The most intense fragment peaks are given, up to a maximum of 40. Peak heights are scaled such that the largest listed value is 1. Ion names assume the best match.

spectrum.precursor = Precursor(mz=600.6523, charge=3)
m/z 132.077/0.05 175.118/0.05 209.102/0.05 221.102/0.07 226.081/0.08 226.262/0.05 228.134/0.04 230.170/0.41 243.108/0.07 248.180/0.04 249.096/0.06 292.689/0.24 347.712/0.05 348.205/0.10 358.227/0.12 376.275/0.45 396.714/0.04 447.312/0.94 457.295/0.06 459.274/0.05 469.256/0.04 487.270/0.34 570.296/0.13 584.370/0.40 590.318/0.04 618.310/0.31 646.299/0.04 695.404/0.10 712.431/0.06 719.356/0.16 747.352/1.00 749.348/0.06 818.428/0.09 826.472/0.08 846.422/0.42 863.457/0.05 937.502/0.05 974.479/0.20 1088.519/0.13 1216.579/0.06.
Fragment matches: 376.275 [y1 +K(+229.16)] | 447.312 [y2 +A] | 584.370 [y3 +H] | 292.689 [y3^2] | 712.431 [y4 +Q] | 826.472 [y5 +N] | 358.227 [b1 +(+229.16)-Q] | 487.270 [b2 +E] | 618.310 [b3 +M] | 747.352 [b4 +E] | 846.422 [b5 +V] | 974.479 [b6 +Q] | 1088.519 [b7 +N] | 1216.579 [b8 +Q] | 695.404 [y4-NH3] | 348.205 [y4-NH3^2] | 937.502 [y6-NH3] | 469.256 [b2-H2O] | 459.274 [a2] | 590.318 [a3] | 719.356 [a4] | 818.428 [a5] | 209.102 [internal HA] | 228.134 [internal VQ] | 243.108 [internal QN] | 230.170 [intact tag]
Call: (+229.16)-QEMEVQNQHAK(+229.16) (0.99)
Error: -2.8 ppm
Bond coverage: 10 of 10
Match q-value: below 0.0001
Protein match: Nibrin (NBN, O60934)

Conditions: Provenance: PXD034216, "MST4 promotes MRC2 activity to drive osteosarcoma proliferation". Organism: Homo sapiens. The sample: strain: SaOS-2; material: osteosarcoma cells; tmt mix: MST4 overexpression and empty vector control, three replicates each. The digest was prepared with trypsin. Instrument used: Orbitrap Fusion. Fragmentation used: HCD.